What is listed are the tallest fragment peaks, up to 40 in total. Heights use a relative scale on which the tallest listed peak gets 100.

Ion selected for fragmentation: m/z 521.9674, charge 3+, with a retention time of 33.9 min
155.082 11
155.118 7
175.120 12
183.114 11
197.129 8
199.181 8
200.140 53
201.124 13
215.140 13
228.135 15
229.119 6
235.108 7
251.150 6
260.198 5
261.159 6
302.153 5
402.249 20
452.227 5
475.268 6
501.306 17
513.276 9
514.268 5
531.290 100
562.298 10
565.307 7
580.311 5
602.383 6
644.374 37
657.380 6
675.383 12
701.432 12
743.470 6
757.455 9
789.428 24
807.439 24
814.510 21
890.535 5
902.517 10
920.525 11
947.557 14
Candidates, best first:
1. EIIHSLNLIENIR - secure, 99%
Mods: none
Formula: C69H118N20O21
Calculated monoisotopic mass: 1562.8780 Da
Precursor error: +1.5 ppm
Neutral mass: 1562.880 Da
Order taken from the database: E1-S5, L6-N7, N11-I12
Peak annotations:
y1	175.120
y3	402.249
y4	531.290
y5	644.374
y6	757.455
b5	580.311
b7	807.439
b8	920.525
y4-H2O	513.276
y4-NH3	514.268
b4-H2O	475.268
b5-H2O	562.298
b6-H2O	675.383
b7-H2O	789.428
b8-H2O	902.517
a2	215.140
internal SL-H2O	183.114
internal LN-CO	200.140
internal SL	201.124
internal LN	228.135
internal IH	251.150
internal HSLN	452.227

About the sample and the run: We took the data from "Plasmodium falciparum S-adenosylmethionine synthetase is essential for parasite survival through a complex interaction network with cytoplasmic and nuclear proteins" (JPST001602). Recorded for this sample: organism: Plasmodium falciparum; strain: NF54; extract: streptavidin pull-down of biotinylated proteins; method: nanoLC-MS/MS Orbitrap Exploris 480 DDA positive mode. Digestion enzyme: trypsin. Fragmentation used: HCD.